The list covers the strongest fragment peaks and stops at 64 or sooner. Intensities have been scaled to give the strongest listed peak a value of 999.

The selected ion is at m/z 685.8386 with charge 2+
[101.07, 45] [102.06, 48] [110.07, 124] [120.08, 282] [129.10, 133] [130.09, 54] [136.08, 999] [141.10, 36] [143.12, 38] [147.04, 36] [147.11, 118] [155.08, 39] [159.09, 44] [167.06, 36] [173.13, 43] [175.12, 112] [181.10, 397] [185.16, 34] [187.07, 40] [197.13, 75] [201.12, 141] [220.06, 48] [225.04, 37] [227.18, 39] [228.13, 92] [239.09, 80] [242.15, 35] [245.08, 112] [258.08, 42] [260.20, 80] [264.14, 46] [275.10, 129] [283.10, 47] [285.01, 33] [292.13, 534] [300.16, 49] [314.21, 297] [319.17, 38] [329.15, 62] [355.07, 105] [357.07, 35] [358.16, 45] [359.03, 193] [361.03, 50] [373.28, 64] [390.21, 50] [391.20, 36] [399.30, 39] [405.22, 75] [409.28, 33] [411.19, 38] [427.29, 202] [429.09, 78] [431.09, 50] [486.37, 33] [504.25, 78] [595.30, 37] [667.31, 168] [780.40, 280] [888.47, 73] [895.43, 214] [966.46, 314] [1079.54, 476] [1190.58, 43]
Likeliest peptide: YQLADLYNASGR
How sure: 99%
Modifications: none
Monoisotopic mass: 1369.6626 Da
Precursor error: +0.0 ppm
Matched intensity: 50%
Cleavages seen: 9 of 11
Source protein: Electrogenic aspartate/glutamate antiporter SLC25A12, mitochondrial (SLC25A12, O75746)
Position in protein: 272-283
Protein's organism: Homo sapiens
Precursor neutral mass: 1369.663 Da
Order taken from the database: Y1-Q2, S10-G11
Assigned peaks:
[101.07, 45][Q immonium] [102.06, 48][n/a] [110.07, 124][n/a] [120.08, 282][n/a] [129.10, 133][n/a] [130.09, 54][n/a] [136.08, 999][Y immonium] [141.10, 36][n/a] [143.12, 38][n/a] [147.04, 36][n/a] [147.11, 118][n/a] [155.08, 39][n/a] [159.09, 44][n/a] [167.06, 36][n/a] [173.13, 43][n/a] [175.12, 112][y1] [181.10, 397][n/a] [185.16, 34][n/a] [187.07, 40][int(AD)] [197.13, 75][n/a] [201.12, 141][n/a] [220.06, 48][n/a] [225.04, 37][n/a] [227.18, 39][n/a] [228.13, 92][n/a] [239.09, 80][n/a] [242.15, 35][int(QL)] [245.08, 112][n/a] [258.08, 42][n/a] [260.20, 80][n/a] [264.14, 46][a2] [275.10, 129][b2-NH3] [283.10, 47][n/a] [285.01, 33][n/a] [292.13, 534][b2] [300.16, 49][int(LAD)] [314.21, 297][n/a] [319.17, 38][y3] [329.15, 62][n/a] [355.07, 105][n/a] [357.07, 35][n/a] [358.16, 45][n/a] [359.03, 193][n/a] [361.03, 50][n/a] [373.28, 64][n/a] [390.21, 50][y4] [391.20, 36][n/a] [399.30, 39][n/a] [405.22, 75][b3] [409.28, 33][n/a] [411.19, 38][n/a] [427.29, 202][n/a] [429.09, 78][n/a] [431.09, 50][n/a] [486.37, 33][n/a] [504.25, 78][y5] [595.30, 37][y11-H2O^2+] [667.31, 168][y6] [780.40, 280][y7] [888.47, 73][n/a] [895.43, 214][y8] [966.46, 314][y9] [1079.54, 476][y10] [1190.58, 43][y11-NH3]

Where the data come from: Organism: Homo sapiens. Sample details: run type: fraction series; strain: MHCC97H; material: cells; health: hepatocellular carcinoma; method: Q Exactive, data-dependent LC-MS/MS. Precursors were fragmented using HCD.